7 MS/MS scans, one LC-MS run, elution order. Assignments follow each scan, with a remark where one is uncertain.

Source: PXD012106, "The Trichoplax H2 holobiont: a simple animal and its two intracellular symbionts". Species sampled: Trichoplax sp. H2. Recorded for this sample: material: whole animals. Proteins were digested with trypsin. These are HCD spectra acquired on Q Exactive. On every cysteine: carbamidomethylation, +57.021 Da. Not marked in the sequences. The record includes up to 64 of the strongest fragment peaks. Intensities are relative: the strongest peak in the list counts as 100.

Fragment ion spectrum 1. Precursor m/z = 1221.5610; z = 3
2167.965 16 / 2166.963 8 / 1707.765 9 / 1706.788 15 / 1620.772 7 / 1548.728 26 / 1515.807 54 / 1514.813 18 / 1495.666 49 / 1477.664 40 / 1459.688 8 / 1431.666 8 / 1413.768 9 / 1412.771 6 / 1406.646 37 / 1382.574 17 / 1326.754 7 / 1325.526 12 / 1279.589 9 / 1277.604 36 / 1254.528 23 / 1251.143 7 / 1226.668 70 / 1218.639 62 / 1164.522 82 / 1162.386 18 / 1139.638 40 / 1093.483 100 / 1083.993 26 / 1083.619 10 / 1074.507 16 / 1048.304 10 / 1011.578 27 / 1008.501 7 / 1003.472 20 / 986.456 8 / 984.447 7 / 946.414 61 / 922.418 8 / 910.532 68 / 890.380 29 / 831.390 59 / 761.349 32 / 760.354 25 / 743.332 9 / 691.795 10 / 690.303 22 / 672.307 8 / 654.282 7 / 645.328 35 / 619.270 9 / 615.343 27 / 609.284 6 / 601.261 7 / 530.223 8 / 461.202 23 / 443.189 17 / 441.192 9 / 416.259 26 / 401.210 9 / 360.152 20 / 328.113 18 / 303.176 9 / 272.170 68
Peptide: SENM[Oxidation]DKEYAGIAGIPDFTSAAAELAFDADNDIQR selected as M+1 (high)
Chemical formula: C156H237N41O59S | Explained intensity: 47% | Protein: Aspartate aminotransferase, mitochondrial (TRIADDRAFT_63196, B3RIR4)
Fragment ions:
2167.965 16 <y20 13C> / 2166.963 8 <y20> / 1707.765 9 <?> / 1706.788 15 <y16> / 1620.772 7 <?> / 1548.728 26 <y14> / 1515.807 54 <?> / 1514.813 18 <?> / 1495.666 49 <b14> / 1477.664 40 <?> / 1459.688 8 <?> / 1431.666 8 <b14-CH4SO> / 1413.768 9 <?> / 1412.771 6 <?> / 1406.646 37 <y12> / 1382.574 17 <b13> / 1326.754 7 <?> / 1325.526 12 <?> / 1279.589 9 <?> / 1277.604 36 <y11> / 1254.528 23 <b11> / 1251.143 7 <?> / 1226.668 70 <?> / 1218.639 62 <?> / 1164.522 82 <y10> / 1162.386 18 <?> / 1139.638 40 <?> / 1093.483 100 <y9> / 1083.993 26 <y20++> / 1083.619 10 <?> / 1074.507 16 <?> / 1048.304 10 <?> / 1011.578 27 <?> / 1008.501 7 <?> / 1003.472 20 <?> / 986.456 8 <?> / 984.447 7 <?> / 946.414 61 <y8> / 922.418 8 <?> / 910.532 68 <?> / 890.380 29 <?> / 831.390 59 <y7> / 761.349 32 <?> / 760.354 25 <y6> / 743.332 9 <y6-NH3> / 691.795 10 <b13++> / 690.303 22 <?> / 672.307 8 <?> / 654.282 7 <b12-H2O++> / 645.328 35 <y5> / 619.270 9 <PDFTSA internal> / 615.343 27 <?> / 609.284 6 <?> / 601.261 7 <?> / 530.223 8 <?> / 461.202 23 <PDFT internal> / 443.189 17 <?> / 441.192 9 <?> / 416.259 26 <y3> / 401.210 9 <?> / 360.152 20 <PDF internal> / 328.113 18 <?> / 303.176 9 <y2> / 272.170 68 <?>

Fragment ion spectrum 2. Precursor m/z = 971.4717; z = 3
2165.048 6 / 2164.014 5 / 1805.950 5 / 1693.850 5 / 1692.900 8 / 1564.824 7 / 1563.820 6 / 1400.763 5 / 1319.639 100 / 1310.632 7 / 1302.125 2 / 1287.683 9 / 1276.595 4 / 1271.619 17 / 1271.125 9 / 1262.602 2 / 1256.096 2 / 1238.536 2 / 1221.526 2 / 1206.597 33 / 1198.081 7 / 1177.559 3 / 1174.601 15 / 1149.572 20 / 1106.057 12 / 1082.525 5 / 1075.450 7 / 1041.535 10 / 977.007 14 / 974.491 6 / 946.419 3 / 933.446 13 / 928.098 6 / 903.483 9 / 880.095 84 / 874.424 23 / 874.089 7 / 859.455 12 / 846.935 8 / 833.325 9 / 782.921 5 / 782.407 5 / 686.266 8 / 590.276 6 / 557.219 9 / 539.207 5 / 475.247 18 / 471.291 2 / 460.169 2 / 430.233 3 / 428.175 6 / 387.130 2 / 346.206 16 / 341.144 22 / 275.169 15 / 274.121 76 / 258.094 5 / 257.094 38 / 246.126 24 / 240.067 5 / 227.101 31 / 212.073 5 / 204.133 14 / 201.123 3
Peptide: LCPENSEEFIEYLLSIDRIDEAAGK selected as M+1 (high)
Chemical formula: C127H199N31O45S | Explained intensity: 78% | Protein: Pre-mRNA-splicing factor SYF1 (TRIADDRAFT_21689, B3RP50)
Fragment ions:
2165.048 6 <?> / 2164.014 5 <?> / 1805.950 5 <y16> / 1693.850 5 <?> / 1692.900 8 <?> / 1564.824 7 <y14 13C> / 1563.820 6 <y14> / 1400.763 5 <y13> / 1319.639 100 <y23++> / 1310.632 7 <y23-H2O++> / 1302.125 2 <?> / 1287.683 9 <y12> / 1276.595 4 <?> / 1271.619 17 <y22++ 13C> / 1271.125 9 <y22++> / 1262.602 2 <y22-NH3++> / 1256.096 2 <?> / 1238.536 2 <?> / 1221.526 2 <?> / 1206.597 33 <y21++> / 1198.081 7 <y21-NH3++> / 1177.559 3 <?> / 1174.601 15 <y11> / 1149.572 20 <y20++> / 1106.057 12 <y19++> / 1082.525 5 <?> / 1075.450 7 <?> / 1041.535 10 <y18++> / 977.007 14 <y17++> / 974.491 6 <y9> / 946.419 3 <?> / 933.446 13 <?> / 928.098 6 <?> / 903.483 9 <y16++> / 880.095 84 <y23+++> / 874.424 23 <?> / 874.089 7 <?> / 859.455 12 <y8> / 846.935 8 <y15++> / 833.325 9 <?> / 782.921 5 <?> / 782.407 5 <y14++> / 686.266 8 <?> / 590.276 6 <y6> / 557.219 9 <PENSE internal> / 539.207 5 <?> / 475.247 18 <y5> / 471.291 2 <?> / 460.169 2 <?> / 430.233 3 <y8++> / 428.175 6 <PENS internal> / 387.130 2 <CPE internal> / 346.206 16 <y4> / 341.144 22 <PEN internal> / 275.169 15 <y3> / 274.121 76 <b2> / 258.094 5 <?> / 257.094 38 <?> / 246.126 24 <a2> / 240.067 5 <?> / 227.101 31 <PE internal> / 212.073 5 <?> / 204.133 14 <y2> / 201.123 3 <LS internal>

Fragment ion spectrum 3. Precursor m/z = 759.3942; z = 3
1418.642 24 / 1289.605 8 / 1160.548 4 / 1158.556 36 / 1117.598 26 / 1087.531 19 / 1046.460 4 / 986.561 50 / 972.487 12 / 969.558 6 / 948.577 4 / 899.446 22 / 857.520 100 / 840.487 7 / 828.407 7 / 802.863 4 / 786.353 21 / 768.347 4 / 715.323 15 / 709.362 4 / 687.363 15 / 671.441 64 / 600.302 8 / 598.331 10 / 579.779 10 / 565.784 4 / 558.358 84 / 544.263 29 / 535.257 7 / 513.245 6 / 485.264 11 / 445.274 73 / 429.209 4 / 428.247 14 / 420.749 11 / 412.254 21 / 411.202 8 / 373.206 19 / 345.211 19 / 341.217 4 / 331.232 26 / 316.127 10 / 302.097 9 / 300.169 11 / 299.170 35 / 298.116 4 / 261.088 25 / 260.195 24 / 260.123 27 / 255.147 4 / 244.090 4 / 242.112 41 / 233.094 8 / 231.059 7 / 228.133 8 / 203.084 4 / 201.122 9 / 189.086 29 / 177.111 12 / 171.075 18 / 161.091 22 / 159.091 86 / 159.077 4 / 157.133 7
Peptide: TSAIKGEGLDDAMEWLINALK selected as M+1 (high)
Chemical formula: C100H163N25O33S | Explained intensity: 85% | Protein: ADP-ribosylation factor-like protein 1 (TRIADDRAFT_51633, B3RK59)
Fragment ions:
1418.642 24 <b14> / 1289.605 8 <b13> / 1160.548 4 <?> / 1158.556 36 <b12> / 1117.598 26 <y9> / 1087.531 19 <?> / 1046.460 4 <?> / 986.561 50 <y8> / 972.487 12 <b10> / 969.558 6 <?> / 948.577 4 <?> / 899.446 22 <?> / 857.520 100 <y7> / 840.487 7 <y7-NH3> / 828.407 7 <?> / 802.863 4 <b15++> / 786.353 21 <?> / 768.347 4 <?> / 715.323 15 <?> / 709.362 4 <?> / 687.363 15 <b7> / 671.441 64 <y6> / 600.302 8 <?> / 598.331 10 <?> / 579.779 10 <b12++> / 565.784 4 <?> / 558.358 84 <y5> / 544.263 29 <b11++> / 535.257 7 <b11-H2O++> / 513.245 6 <?> / 485.264 11 <?> / 445.274 73 <y4> / 429.209 4 <EWL internal> / 428.247 14 <y4-NH3> / 420.749 11 <y7-NH3++> / 412.254 21 <LINA internal> / 411.202 8 <EWL-H2O internal> / 373.206 19 <b4> / 345.211 19 <a4> / 341.217 4 <LIN internal> / 331.232 26 <y3> / 316.127 10 <EW internal> / 302.097 9 <DDA internal> / 300.169 11 <WL internal> / 299.170 35 <INA internal> / 298.116 4 <EW-H2O internal> / 261.088 25 <ME internal> / 260.195 24 <y2> / 260.123 27 <b3> / 255.147 4 <?> / 244.090 4 <GEG internal> / 242.112 41 <b3-H2O> / 233.094 8 <ME-CO internal> / 231.059 7 <DD internal> / 228.133 8 <IN internal> / 203.084 4 <AM internal> / 201.122 9 <?> / 189.086 29 <b2> / 177.111 12 <?> / 171.075 18 <b2-H2O> / 161.091 22 <a2> / 159.091 86 <imm W> / 159.077 4 <SA internal> / 157.133 7 <?>

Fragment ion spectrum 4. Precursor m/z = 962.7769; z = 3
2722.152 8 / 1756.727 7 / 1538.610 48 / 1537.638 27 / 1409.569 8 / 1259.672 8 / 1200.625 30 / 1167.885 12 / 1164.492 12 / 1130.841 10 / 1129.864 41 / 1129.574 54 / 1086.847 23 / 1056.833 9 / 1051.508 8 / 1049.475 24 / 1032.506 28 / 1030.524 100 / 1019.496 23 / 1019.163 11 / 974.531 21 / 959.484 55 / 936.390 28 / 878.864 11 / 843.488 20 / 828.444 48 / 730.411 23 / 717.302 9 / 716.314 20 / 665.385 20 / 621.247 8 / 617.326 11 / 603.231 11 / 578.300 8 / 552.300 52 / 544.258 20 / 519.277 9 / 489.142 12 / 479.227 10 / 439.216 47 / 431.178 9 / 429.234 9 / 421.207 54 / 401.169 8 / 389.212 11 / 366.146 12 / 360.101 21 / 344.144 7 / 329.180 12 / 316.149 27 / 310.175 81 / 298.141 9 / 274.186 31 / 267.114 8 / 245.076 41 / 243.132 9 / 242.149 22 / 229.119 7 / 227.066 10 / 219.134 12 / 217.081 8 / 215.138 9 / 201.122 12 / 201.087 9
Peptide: LSDLDGDGYLDEDEFAVAMYLIEYK selected as M+2 (high)
Chemical formula: C130H190N26O46S | Explained intensity: 59% | Protein: Uncharacterized protein (TRIADDRAFT_18691, B3RLI5)
Fragment ions:
2722.152 8 <?> / 1756.727 7 <?> / 1538.610 48 <?> / 1537.638 27 <?> / 1409.569 8 <?> / 1259.672 8 <?> / 1200.625 30 <y10> / 1167.885 12 <?> / 1164.492 12 <b11> / 1130.841 10 <?> / 1129.864 41 <?> / 1129.574 54 <?> / 1086.847 23 <?> / 1056.833 9 <?> / 1051.508 8 <?> / 1049.475 24 <b10> / 1032.506 28 <?> / 1030.524 100 <y8> / 1019.496 23 <?> / 1019.163 11 <?> / 974.531 21 <?> / 959.484 55 <y7> / 936.390 28 <b9> / 878.864 11 <?> / 843.488 20 <?> / 828.444 48 <y6> / 730.411 23 <?> / 717.302 9 <?> / 716.314 20 <?> / 665.385 20 <y5> / 621.247 8 <?> / 617.326 11 <?> / 603.231 11 <?> / 578.300 8 <?> / 552.300 52 <y4> / 544.258 20 <b5> / 519.277 9 <YLIE internal> / 489.142 12 <DEDE internal> / 479.227 10 <AMYL internal> / 439.216 47 <y3> / 431.178 9 <SDLD internal> / 429.234 9 <b4> / 421.207 54 <y3-H2O> / 401.169 8 <?> / 389.212 11 <?> / 366.146 12 <AMY internal> / 360.101 21 <DED internal> / 344.144 7 <DLD internal> / 329.180 12 <?> / 316.149 27 <b3> / 310.175 81 <y2> / 298.141 9 <b3-H2O> / 274.186 31 <?> / 267.114 8 <?> / 245.076 41 <DE internal> / 243.132 9 <IE internal> / 242.149 22 <AVA internal> / 229.119 7 <DL internal> / 227.066 10 <DE-H2O internal> / 219.134 12 <?> / 217.081 8 <DE-CO internal> / 215.138 9 <IE-CO internal> / 201.122 12 <b2> / 201.087 9 <?>

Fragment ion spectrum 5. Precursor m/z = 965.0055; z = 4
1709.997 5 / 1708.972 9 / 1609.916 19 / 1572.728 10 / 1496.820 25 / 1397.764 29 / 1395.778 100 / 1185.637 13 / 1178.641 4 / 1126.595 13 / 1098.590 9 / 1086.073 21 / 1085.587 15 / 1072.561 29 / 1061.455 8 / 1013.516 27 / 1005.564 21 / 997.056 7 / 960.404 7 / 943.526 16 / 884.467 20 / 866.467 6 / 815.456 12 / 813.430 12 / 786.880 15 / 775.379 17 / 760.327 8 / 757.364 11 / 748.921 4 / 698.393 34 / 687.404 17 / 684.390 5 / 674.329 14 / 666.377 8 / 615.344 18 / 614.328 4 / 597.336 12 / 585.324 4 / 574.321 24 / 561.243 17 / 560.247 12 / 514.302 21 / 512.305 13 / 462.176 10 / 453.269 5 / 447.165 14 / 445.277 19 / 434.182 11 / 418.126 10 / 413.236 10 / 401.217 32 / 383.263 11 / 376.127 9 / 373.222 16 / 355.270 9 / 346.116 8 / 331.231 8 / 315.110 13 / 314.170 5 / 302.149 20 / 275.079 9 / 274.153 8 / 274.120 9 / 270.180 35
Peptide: VVALETAEAEITCNAICPGFVLTPLIEQQIENIAK selected as M+2 (high)
Chemical formula: C170H280N42O55S2 | Explained intensity: 75% | Protein: 3-oxoacyl-[acyl-carrier-protein] reductase (TRIADDRAFT_28580, B3S461)
Fragment ions:
1709.997 5 <?> / 1708.972 9 <y15> / 1609.916 19 <y14> / 1572.728 10 <b15> / 1496.820 25 <y13> / 1397.764 29 <?> / 1395.778 100 <y12> / 1185.637 13 <y10> / 1178.641 4 <?> / 1126.595 13 <b11> / 1098.590 9 <?> / 1086.073 21 <?> / 1085.587 15 <y19++> / 1072.561 29 <y9> / 1061.455 8 <?> / 1013.516 27 <b10> / 1005.564 21 <y18++> / 997.056 7 <y18-NH3++> / 960.404 7 <?> / 943.526 16 <y8> / 884.467 20 <b9> / 866.467 6 <b9-H2O> / 815.456 12 <y7> / 813.430 12 <b8> / 786.880 15 <?> / 775.379 17 <?> / 760.327 8 <?> / 757.364 11 <?> / 748.921 4 <y13++> / 698.393 34 <y12++> / 687.404 17 <y6> / 684.390 5 <b7> / 674.329 14 <?> / 666.377 8 <b7-H2O> / 615.344 18 <PGFVLT internal> / 614.328 4 <?> / 597.336 12 <?> / 585.324 4 <?> / 574.321 24 <y5> / 561.243 17 <?> / 560.247 12 <?> / 514.302 21 <PGFVL internal> / 512.305 13 <b5> / 462.176 10 <CPGF internal> / 453.269 5 <PLIE internal> / 447.165 14 <TCNA internal> / 445.277 19 <y4> / 434.182 11 <?> / 418.126 10 <?> / 413.236 10 <VALE internal> / 401.217 32 <PGFV internal> / 383.263 11 <b4> / 376.127 9 <TCN internal> / 373.222 16 <?> / 355.270 9 <a4> / 346.116 8 <CNA internal> / 331.231 8 <y3> / 315.110 13 <CPG internal> / 314.170 5 <ALE internal> / 302.149 20 <PGF internal> / 275.079 9 <CN internal> / 274.153 8 <?> / 274.120 9 <IC internal> / 270.180 35 <b3>

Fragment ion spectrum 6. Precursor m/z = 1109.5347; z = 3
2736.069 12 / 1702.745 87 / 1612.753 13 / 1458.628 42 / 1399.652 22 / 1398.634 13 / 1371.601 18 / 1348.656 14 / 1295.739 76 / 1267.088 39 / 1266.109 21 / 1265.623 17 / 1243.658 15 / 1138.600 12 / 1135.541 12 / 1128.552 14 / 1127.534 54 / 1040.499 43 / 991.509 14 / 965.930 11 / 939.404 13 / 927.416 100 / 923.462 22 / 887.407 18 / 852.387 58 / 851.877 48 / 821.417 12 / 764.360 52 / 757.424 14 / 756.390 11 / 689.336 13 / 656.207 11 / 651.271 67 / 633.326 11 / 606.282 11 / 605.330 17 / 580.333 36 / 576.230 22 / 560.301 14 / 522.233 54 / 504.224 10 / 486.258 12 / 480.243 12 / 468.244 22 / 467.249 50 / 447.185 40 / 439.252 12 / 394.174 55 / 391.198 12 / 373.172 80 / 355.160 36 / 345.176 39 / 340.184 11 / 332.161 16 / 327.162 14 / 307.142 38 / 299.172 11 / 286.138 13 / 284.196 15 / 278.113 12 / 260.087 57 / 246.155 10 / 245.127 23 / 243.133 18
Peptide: SDGLIFPTIAN[Deamidated]LYFAPFSDESLYIEQSCK (medium); or SDGLIFPTIANLYFAPFSDESLYIEQSCK selected as M+1 (very low)
A deamidated peptide is hard to tell from a heavier isotope of the unmodified one.
Protein: type I protein arginine methyltransferase (TRIADDRAFT_1535, B3S2L1)
Fragment ions (first sequence):
2736.069 12 <?> / 1702.745 87 <y14> / 1612.753 13 <?> / 1458.628 42 <y12> / 1399.652 22 <?> / 1398.634 13 <?> / 1371.601 18 <y11> / 1348.656 14 <?> / 1295.739 76 <?> / 1267.088 39 <?> / 1266.109 21 <?> / 1265.623 17 <?> / 1243.658 15 <b12> / 1138.600 12 <?> / 1135.541 12 <?> / 1128.552 14 <?> / 1127.534 54 <y9> / 1040.499 43 <y8> / 991.509 14 <?> / 965.930 11 <?> / 939.404 13 <?> / 927.416 100 <y7> / 923.462 22 <?> / 887.407 18 <y15++> / 852.387 58 <?> / 851.877 48 <y14++> / 821.417 12 <?> / 764.360 52 <y6> / 757.424 14 <?> / 756.390 11 <?> / 689.336 13 <?> / 656.207 11 <?> / 651.271 67 <y5> / 633.326 11 <b6> / 606.282 11 <?> / 605.330 17 <a6> / 580.333 36 <?> / 576.230 22 <PFSDE internal> / 560.301 14 <?> / 522.233 54 <y4> / 504.224 10 <y4-H2O> / 486.258 12 <b5> / 480.243 12 <?> / 468.244 22 <b5-H2O> / 467.249 50 <?> / 447.185 40 <PFSD internal> / 439.252 12 <?> / 394.174 55 <y3> / 391.198 12 <?> / 373.172 80 <b4> / 355.160 36 <b4-H2O> / 345.176 39 <a4> / 340.184 11 <?> / 332.161 16 <PFS internal> / 327.162 14 <?> / 307.142 38 <y2> / 299.172 11 <?> / 286.138 13 <DGL internal> / 284.196 15 <GLI internal> / 278.113 12 <?> / 260.087 57 <b3> / 246.155 10 <?> / 245.127 23 <FP internal> / 243.133 18 <IE internal>

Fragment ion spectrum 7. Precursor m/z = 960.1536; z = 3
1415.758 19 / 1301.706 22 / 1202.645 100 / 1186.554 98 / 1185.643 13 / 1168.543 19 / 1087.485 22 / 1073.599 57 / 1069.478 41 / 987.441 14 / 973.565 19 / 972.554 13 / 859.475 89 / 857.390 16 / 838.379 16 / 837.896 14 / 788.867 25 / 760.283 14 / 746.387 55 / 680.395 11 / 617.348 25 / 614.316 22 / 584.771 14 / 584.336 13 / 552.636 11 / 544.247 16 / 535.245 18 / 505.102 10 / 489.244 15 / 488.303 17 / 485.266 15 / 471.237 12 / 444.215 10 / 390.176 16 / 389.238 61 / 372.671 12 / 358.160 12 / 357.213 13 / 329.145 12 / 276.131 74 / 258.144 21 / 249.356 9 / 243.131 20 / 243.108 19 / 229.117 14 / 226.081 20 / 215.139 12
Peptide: KIDGAEDQETVFQNVETILEEVLEK selected as M+2 (high)
Chemical formula: C125H202N30O47 | Explained intensity: 83% | Protein: Calponin-homology (CH) domain-containing protein (TRIADDRAFT_58131, B3S0Y6)
Fragment ions:
1415.758 19 <y12> / 1301.706 22 <y11> / 1202.645 100 <y10> / 1186.554 98 <b11> / 1185.643 13 <?> / 1168.543 19 <b11-H2O> / 1087.485 22 <b10> / 1073.599 57 <y9> / 1069.478 41 <b10-H2O> / 987.441 14 <?> / 973.565 19 <y8 13C> / 972.554 13 <y8> / 859.475 89 <y7> / 857.390 16 <b8> / 838.379 16 <?> / 837.896 14 <b15++> / 788.867 25 <?> / 760.283 14 <?> / 746.387 55 <y6> / 680.395 11 <?> / 617.348 25 <y5> / 614.316 22 <b6> / 584.771 14 <b11-H2O++> / 584.336 13 <?> / 552.636 11 <?> / 544.247 16 <b10++> / 535.245 18 <b10-H2O++> / 505.102 10 <?> / 489.244 15 <VFQN internal> / 488.303 17 <y4> / 485.266 15 <b5> / 471.237 12 <?> / 444.215 10 <?> / 390.176 16 <FQN internal> / 389.238 61 <y3> / 372.671 12 <?> / 358.160 12 <EEV internal> / 357.213 13 <b3> / 329.145 12 <?> / 276.131 74 <FQ internal> / 258.144 21 <y2-H2O> / 249.356 9 <?> / 243.131 20 <LE internal> / 243.108 19 <QN internal> / 229.117 14 <ID internal> / 226.081 20 <?> / 215.139 12 <TI internal>